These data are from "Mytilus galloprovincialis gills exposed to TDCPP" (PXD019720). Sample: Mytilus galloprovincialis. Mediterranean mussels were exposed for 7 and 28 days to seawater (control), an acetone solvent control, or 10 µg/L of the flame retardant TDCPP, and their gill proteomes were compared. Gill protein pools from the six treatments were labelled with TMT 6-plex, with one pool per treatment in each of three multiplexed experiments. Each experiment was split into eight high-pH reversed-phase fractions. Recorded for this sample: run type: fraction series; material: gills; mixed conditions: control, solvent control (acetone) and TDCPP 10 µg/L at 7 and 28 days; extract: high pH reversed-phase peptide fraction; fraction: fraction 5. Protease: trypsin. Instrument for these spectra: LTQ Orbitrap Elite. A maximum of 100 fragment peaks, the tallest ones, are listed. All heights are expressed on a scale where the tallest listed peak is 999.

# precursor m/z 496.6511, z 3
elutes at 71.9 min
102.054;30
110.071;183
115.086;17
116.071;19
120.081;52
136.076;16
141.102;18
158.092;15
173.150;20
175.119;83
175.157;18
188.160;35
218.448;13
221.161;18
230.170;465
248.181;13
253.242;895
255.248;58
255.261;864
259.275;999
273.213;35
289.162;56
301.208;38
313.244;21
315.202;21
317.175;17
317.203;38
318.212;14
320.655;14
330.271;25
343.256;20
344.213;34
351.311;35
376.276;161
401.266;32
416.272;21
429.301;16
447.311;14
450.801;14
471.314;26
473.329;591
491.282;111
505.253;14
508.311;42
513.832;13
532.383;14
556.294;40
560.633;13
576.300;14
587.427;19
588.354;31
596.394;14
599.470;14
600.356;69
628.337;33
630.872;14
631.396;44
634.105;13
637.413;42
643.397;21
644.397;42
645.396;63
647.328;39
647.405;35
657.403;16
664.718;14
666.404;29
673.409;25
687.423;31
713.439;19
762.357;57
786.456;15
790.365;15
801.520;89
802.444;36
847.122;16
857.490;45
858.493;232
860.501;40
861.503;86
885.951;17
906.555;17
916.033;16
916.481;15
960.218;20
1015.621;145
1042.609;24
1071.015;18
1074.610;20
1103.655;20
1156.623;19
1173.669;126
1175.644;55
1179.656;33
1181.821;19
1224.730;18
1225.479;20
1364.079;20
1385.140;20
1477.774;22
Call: (tmt)-K(tmt)VDVDPK(tmt) - high
Calculated monoisotopic mass: 1486.9328 Da; Precursor mass error: -0.9 ppm; Matched intensity: 23%; Cleavages seen: 6 of 6; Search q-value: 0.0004
Peaks accounted for:
230.170,tag ion
344.213,y4++
376.276,y1
401.266,b3++
450.801,b4++
473.329,y2
508.311,b5++
587.427,b1
588.354,y3
687.423,y4
801.520,b3
802.444,y5
1015.621,b5